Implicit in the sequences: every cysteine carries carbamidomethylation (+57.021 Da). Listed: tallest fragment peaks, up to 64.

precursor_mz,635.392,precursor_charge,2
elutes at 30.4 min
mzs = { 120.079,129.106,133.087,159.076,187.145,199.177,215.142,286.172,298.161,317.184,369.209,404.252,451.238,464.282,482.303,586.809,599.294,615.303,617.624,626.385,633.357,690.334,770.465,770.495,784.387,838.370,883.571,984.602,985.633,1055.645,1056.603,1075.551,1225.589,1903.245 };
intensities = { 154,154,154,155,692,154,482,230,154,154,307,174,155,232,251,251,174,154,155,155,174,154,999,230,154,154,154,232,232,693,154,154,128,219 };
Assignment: TLATLPAVVSLGK - fairly high, 90%
Modified residues: none | Chemical formula: C58H104N14O17 | Calculated mass: 1268.7704 Da | Matched intensity: 53% | Residues whose order the peaks leave open: T1-L2, P6-V9, S10-K13
Assignments:
187.145 → a2
215.142 → b2
286.172 → b3
369.209 → b4-H2O
404.252 → y4
482.303 → b5-H2O
626.385 → p-H2O++
770.465 → y8
883.571 → y9
984.602 → y10
1055.645 → y11

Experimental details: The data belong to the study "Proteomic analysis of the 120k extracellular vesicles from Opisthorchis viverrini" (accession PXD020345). The sample was taken from Opisthorchis viverrini. Recorded for this sample: material: 120k extracellular vesicles from adult worm excretory/secretory products; medium: RPMI 1640 with 1% glucose; extract: intravesicular cargo proteins (sonication release); fraction: gel slice 3. Digest: trypsin. MS/MS acquired on TripleTOF 6600.